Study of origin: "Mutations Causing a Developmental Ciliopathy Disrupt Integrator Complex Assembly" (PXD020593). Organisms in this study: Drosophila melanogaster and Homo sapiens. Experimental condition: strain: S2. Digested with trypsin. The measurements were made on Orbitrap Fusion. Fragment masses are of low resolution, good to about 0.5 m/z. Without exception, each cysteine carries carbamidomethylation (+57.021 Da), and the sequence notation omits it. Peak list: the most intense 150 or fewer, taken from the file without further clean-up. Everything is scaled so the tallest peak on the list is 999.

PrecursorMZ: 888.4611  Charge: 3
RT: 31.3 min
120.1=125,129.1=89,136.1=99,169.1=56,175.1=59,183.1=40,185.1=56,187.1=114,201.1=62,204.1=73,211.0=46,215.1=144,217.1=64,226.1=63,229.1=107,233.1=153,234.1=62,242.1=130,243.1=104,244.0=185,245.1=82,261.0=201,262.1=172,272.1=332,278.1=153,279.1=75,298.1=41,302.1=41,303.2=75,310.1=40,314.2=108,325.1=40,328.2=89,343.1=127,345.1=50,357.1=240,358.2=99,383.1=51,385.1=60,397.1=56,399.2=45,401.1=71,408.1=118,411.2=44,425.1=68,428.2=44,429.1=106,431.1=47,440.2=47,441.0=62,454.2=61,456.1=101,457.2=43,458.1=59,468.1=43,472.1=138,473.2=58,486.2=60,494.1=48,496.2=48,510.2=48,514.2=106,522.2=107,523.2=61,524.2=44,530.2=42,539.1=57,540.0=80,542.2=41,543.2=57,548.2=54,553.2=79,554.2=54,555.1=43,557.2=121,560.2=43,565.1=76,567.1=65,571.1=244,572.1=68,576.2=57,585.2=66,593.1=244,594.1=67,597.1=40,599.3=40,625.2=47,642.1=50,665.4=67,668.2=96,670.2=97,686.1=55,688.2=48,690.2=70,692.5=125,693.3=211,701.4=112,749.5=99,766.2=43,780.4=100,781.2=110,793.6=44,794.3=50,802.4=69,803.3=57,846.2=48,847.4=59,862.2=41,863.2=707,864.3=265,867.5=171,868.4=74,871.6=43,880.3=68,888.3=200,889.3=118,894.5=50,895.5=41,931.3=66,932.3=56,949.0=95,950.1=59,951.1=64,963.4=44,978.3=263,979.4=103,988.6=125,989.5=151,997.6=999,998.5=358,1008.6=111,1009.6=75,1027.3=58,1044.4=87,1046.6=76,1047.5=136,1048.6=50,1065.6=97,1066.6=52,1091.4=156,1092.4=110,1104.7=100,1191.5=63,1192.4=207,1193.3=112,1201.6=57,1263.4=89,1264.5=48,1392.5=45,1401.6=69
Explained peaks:
| m/z | ion |
|---|---|
| 120.1 | immonium F |
| 129.1 | y_1-18 |
| 136.1 | immonium Y |
| 187.1 | a_2 or y_2-17 |
| 204.1 | y_2 |
| 215.1 | b_2 |
| 303.2 | y_3 |
| 328.2 | b_3 |
| 431.1 | y_4 |
| 456.1 | b_4 |
| 560.2 | y_5 |
| 571.1 | b_5 |
| 572.1 | b_5 iso1 |
| 670.2 | b_6 |
| 701.4 | y_12^2+ |
| 749.5 | b_7-18 |
| 802.4 | y_7 |
| 949.0 | y_16^2+ |
| 988.6 | b_17^2+ or y_17-18^2+ |
| 997.6 | y_17^2+ |
| 1044.4 | y_9 or b_18-17^2+ |
| 1047.5 | y_18^2+ |
| 1104.7 | y_19^2+ |
Proposed peptides:
1. VDIQDVPYFNAPIFLENKEQVGK	99%
Mods: none | Formula: C123H187N29O37 | Calculated mass: 2662.3643 Da | Intensity explained: 22% | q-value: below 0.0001 | Source protein: H/ACA ribonucleoprotein complex subunit 1 (Gar1, Q7KVQ0) | Protein's organism: Drosophila melanogaster | Neutral mass: 2662.361 Da